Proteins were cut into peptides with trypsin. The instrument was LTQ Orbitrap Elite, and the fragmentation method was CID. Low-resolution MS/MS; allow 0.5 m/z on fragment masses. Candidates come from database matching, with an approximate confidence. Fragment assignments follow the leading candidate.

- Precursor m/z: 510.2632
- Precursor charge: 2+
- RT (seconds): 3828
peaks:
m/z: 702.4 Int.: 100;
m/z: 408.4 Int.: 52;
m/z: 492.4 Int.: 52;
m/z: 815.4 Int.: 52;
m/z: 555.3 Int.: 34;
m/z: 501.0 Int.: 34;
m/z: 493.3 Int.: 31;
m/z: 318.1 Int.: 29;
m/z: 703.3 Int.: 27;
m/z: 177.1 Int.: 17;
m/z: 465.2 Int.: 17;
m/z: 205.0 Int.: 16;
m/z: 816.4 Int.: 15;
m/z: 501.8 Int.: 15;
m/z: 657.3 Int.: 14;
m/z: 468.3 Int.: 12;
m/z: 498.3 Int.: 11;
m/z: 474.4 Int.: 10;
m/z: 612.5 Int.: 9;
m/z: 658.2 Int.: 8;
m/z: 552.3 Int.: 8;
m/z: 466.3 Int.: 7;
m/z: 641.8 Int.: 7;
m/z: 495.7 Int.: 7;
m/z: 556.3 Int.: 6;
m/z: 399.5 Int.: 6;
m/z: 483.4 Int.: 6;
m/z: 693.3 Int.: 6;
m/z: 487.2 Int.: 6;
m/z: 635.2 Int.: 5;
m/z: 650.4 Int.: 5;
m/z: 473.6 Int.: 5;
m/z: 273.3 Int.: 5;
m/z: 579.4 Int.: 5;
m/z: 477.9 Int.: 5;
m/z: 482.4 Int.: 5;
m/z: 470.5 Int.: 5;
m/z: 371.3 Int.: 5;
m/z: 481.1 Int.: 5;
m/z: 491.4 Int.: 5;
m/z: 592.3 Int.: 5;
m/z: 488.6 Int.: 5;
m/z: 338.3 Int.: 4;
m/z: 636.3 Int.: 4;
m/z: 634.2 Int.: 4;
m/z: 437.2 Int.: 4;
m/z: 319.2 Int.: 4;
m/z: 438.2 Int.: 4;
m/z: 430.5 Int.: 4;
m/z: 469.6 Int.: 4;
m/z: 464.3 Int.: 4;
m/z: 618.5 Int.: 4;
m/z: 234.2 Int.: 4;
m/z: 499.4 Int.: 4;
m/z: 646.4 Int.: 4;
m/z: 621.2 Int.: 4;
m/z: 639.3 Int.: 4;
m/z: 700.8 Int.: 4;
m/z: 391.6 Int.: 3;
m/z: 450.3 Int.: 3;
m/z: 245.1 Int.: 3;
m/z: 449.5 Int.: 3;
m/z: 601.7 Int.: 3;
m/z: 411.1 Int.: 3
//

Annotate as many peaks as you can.
y2 +SK (234.2), y4 +SF (468.3), y5 +S (555.3), y6 +F (702.4), y7 +I (815.4), y7(2+) (408.4), b2 +GF (205.0), b3 +I (318.1), b4 +F (465.2), b5 +S (552.3), b6 +S (639.3), a2 (177.1), parent-H2O(2+) (501.0), b4+i (466.3), y5+i (556.3), y6+i (703.3), y7+i (816.4)

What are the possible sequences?
GFIFSSFSK (confidence 99%)

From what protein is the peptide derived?
ABC transporter permease (SAMEA1710456_00692, A0AAX3GX27), residues 560 to 568 (not unique: other genes encoding it, 6).

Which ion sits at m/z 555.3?
The peak at m/z 555.3 is y5: the last 5 residues (SSFSK), charge 1+.